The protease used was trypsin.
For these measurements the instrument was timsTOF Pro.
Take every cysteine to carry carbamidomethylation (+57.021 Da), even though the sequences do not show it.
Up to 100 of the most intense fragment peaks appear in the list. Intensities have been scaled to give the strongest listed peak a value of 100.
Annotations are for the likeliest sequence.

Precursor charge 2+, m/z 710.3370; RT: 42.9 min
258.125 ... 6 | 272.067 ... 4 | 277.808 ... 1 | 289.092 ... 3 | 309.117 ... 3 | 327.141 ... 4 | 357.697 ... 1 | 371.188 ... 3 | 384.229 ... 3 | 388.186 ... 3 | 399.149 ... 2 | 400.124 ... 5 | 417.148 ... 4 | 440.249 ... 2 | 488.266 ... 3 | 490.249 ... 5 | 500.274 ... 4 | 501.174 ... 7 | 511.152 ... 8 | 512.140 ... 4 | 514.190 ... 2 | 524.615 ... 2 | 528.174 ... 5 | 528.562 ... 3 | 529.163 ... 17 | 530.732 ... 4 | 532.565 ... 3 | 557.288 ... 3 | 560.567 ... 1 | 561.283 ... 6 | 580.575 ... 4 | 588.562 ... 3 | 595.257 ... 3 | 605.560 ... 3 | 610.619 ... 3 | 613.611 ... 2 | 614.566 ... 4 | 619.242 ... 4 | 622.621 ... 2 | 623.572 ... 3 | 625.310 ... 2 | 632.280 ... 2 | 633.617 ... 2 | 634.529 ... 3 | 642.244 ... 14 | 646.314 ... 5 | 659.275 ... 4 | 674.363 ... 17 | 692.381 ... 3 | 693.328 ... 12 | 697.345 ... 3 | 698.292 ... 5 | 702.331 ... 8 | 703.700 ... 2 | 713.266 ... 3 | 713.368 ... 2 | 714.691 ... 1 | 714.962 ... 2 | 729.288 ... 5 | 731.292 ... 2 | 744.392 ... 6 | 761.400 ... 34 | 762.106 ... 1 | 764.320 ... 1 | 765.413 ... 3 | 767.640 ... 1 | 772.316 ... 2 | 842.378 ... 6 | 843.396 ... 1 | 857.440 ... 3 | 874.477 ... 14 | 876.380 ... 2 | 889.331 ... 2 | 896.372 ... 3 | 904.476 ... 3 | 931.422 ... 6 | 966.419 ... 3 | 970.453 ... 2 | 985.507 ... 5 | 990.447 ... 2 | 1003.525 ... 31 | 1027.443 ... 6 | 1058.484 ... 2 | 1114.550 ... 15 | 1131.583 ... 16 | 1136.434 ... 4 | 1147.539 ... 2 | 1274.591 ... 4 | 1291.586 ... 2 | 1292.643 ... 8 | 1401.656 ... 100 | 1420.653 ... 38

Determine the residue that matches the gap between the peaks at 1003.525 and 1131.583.
Delta = 128.058; match: glutamine (Q) (residue mass 128.059).

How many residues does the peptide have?
A total of 12 residues.

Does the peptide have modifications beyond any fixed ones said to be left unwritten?
None to report.

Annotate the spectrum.
490.249 (y4) | 561.283 (y5) | 674.363 (y6) | 761.400 (y7) | 874.477 (y8) | 1003.525 (y9) | 1131.583 (y10) | 1291.586 (y11) | 646.314 (y11++) | 289.092 (b2) | 417.148 (b3) | 659.275 (b5) | 857.440 (y8-NH3) | 985.507 (y9-H2O) | 1114.550 (y10-NH3) | 557.288 (y10-H2O++) | 1274.591 (y11-NH3) | 272.067 (b2-NH3) | 399.149 (b3-H2O) | 400.124 (b3-NH3) | 528.174 (b4-H2O) | 529.163 (b4-NH3) | 642.244 (b5-NH3) | 729.288 (b6-NH3) | 842.378 (b7-NH3) | 1027.443 (b9-H2O) | 371.188 (int(QEL))

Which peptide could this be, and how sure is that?
QCQELSIADVEK (99%)

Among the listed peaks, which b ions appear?
b2, b3 and b5.